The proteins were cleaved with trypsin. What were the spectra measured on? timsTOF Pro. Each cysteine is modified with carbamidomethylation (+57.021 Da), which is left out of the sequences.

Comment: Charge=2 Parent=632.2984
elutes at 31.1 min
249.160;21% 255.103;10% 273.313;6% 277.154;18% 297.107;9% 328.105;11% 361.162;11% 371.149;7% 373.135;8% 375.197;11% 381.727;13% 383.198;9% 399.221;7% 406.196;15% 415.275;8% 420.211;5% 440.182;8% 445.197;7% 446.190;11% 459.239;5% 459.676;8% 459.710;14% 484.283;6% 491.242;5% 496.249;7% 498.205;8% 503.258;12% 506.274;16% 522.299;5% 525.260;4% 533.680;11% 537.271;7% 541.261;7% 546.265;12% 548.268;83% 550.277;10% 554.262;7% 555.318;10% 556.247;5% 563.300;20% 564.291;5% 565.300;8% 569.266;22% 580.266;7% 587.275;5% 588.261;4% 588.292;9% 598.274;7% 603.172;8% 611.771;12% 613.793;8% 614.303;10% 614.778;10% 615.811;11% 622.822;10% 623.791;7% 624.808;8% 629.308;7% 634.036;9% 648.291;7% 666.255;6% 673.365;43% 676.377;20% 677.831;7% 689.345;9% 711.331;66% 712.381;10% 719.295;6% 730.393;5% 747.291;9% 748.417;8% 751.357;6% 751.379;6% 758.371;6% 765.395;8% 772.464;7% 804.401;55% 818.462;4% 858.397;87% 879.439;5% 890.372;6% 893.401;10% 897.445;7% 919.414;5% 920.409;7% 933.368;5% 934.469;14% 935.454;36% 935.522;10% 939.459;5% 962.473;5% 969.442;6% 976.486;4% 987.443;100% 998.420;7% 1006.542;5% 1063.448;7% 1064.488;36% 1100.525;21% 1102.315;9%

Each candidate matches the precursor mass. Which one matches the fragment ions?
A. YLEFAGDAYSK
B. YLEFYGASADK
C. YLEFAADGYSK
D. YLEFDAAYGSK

Candidate B, YLEFYGASADK. Matched ions (b and y): 6 for A, 9 for B, 7 for C and 7 for D.

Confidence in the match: firm, 99%
Peak assignments: y4+ 420.211; y5+ 491.242; y6+ 548.268; y7+ 711.331; y8+ 858.397; y9+ 987.443; y10+ 1100.525; b2+ 277.154; b3+ 406.196; a2+ 249.160; prec-NH3++ 623.791; int(EFY) 440.182
Likely also present: VVEMMGLQAER (2+), giving y3+ 375.197; y4+ 503.258; y6+ 673.365; y7+ 804.401; y9+ 1064.488